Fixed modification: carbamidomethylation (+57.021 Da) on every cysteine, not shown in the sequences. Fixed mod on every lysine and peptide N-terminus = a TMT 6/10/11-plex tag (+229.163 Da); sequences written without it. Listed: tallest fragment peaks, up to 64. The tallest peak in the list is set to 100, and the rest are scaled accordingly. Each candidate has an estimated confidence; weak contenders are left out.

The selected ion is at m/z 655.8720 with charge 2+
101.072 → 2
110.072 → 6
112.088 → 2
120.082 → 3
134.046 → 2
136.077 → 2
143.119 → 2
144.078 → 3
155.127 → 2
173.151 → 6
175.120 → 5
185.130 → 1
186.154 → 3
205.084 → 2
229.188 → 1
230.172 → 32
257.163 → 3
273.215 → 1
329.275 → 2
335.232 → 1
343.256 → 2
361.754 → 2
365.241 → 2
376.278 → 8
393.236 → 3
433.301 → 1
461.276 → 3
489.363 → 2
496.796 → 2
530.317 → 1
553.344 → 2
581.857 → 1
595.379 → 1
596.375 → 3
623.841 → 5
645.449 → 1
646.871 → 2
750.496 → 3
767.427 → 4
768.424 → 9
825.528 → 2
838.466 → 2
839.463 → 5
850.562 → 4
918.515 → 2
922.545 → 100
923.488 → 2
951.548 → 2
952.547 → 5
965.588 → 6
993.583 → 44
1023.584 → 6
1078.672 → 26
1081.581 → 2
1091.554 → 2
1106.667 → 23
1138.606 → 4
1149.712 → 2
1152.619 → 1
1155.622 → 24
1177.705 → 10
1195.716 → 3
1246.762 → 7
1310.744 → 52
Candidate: YKGDAIAD
Confidence: confident
Other contenders: nothing close
Modifications: only the fixed ones
Elemental formula: C53[13C]8H97N11[15N]2O18
Error: +0.8 ppm
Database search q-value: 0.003
Protein: Lytic transglycosylase domain-containing protein (H16_A0250, Q0KF19)
Organism: Cupriavidus necator
Peptide ends: one end was not made by the enzyme
Residues the ladder does not order: G3-D4
Identified fragments:
m/z 922.545: b4
m/z 1310.744: precursor
m/z 993.583: b5
m/z 230.172: whole tag
m/z 1078.672: a6
m/z 1106.667: b6
m/z 1177.705: b7
m/z 965.588: a5
m/z 393.236: b1
m/z 750.496: b2
m/z 646.871: precursor-H2O(2+)
m/z 136.077: imm Y
m/z 205.084: y2
m/z 918.515: y7
m/z 134.046: y1
m/z 1149.712: a7
m/z 365.241: a1
m/z 185.130: internal AI
m/z 530.317: internal KGD

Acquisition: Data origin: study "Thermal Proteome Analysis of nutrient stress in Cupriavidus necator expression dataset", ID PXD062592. The biological material was derived from Cupriavidus necator H16. Conditions of this sample: strain: H16; material: cells. Proteins were proteolysed with trypsin. The mass spectrometer was Q Exactive. Note that fragments of known charge are reported as if singly charged.